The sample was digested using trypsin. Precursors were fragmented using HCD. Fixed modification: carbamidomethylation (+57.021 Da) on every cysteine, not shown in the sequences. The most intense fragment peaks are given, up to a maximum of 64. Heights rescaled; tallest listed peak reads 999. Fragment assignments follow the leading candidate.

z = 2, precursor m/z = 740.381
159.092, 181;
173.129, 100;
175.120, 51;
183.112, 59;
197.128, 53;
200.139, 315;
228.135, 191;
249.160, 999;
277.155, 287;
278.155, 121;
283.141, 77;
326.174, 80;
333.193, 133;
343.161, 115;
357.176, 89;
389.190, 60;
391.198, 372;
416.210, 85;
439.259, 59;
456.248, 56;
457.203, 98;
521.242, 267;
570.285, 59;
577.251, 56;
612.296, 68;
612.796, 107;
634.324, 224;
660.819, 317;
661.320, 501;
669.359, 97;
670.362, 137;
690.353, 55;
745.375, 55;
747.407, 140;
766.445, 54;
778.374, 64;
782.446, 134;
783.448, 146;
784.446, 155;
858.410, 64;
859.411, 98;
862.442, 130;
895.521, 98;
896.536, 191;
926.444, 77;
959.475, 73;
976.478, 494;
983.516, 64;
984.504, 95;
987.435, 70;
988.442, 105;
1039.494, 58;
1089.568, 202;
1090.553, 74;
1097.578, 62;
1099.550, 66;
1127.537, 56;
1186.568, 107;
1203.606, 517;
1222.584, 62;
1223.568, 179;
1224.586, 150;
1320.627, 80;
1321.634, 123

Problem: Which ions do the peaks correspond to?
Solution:
278.155	y2
521.242	y4
634.324	y5
747.407	y6
862.442	y7
976.478	y8
1089.568	y9
1203.606	y10
277.155	b2
391.198	b3
389.190	y3-H2O
1186.568	y10-NH3
249.160	a2
200.139	internal-IN-CO
228.135	internal-IN
343.161	internal-IND
357.176	internal-INE
456.248	internal-INDI
457.203	internal-NIND

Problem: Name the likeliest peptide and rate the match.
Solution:
  YININDIINEMK - 0.99

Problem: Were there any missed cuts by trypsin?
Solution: No site was missed.